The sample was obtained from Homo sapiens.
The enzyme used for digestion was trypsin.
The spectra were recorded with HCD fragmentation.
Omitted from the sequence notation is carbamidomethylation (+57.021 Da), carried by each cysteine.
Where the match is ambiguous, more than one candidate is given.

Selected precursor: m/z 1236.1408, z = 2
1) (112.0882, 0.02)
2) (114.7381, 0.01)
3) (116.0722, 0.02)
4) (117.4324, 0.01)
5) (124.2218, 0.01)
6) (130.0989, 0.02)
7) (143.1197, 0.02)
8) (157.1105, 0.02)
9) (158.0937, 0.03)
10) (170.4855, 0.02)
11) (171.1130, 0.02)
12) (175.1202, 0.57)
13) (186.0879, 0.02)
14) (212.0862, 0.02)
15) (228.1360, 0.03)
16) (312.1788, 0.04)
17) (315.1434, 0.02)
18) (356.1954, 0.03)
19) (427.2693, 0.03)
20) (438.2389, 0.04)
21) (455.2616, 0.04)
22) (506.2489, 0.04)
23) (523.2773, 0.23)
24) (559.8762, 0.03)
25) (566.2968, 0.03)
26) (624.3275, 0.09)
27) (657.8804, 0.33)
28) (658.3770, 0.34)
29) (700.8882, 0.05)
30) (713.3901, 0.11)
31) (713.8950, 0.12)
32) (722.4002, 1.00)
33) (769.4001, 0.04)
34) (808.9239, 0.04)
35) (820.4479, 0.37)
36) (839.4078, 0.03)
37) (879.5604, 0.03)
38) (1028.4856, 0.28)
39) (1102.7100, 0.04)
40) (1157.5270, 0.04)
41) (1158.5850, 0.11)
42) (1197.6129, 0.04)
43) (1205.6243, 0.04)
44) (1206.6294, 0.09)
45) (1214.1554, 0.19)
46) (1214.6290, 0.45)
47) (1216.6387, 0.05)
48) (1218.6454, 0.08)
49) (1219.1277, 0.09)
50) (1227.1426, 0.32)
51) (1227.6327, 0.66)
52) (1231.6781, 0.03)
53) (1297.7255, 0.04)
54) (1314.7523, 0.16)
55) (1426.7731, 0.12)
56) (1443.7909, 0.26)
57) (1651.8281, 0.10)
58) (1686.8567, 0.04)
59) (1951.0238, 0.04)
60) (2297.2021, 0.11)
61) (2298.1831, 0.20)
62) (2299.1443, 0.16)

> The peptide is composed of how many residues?
23 residues long.

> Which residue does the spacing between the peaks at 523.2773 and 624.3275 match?
The separation is 101.0502, consistent with threonine (T) at residue mass 101.0477.

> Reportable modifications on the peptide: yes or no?
Negative.

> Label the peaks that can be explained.
722.4002	y13^2
1227.6327	precursor-NH3^2
175.1202	y1
820.4479	y8
658.3770	y12^2 13C
657.8804	y12^2
1227.1426	precursor-H2O^2
1028.4856	b10
1443.7909	y13
523.2773	y5
1314.7523	y12
1426.7731	y13-NH3
713.8950	y13-NH3^2
713.3901	y13-H2O^2
1651.8281	b15
624.3275	y6
506.2489	y5-NH3
1297.7255	y12-NH3
1157.5270	b11
438.2389	b5-NH3
769.4001	b7
455.2616	b5
312.1788	y2
839.4078	b8-NH3
356.1954	b4
566.2968	b6-NH3
427.2693	a5
158.0937	y1-NH3
228.1360	VQ internal
171.1130	b2
112.0882	imm R-NH3
186.0879	AN internal
157.1105	y1-H2O
143.1197	a2

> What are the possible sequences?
{"GLANVQWSGDEPLQRPVTPGGHR": "almost certain, 99%"}

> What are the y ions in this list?
y1, y2, y5, y6, y8, y12 and y13.

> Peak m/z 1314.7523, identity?
For m/z 1314.7523, the assignment is y12: the last 12 residues (PLQRPVTPGGHR), charge 1+.

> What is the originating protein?
LisH domain-containing protein ARMC9 (ARMC9, Q7Z3E5), residues 638 to 660.

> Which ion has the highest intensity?
Ion y13^2 is the peak at m/z 722.4002: the last 13 residues (EPLQRPVTPGGHR), charge 2+.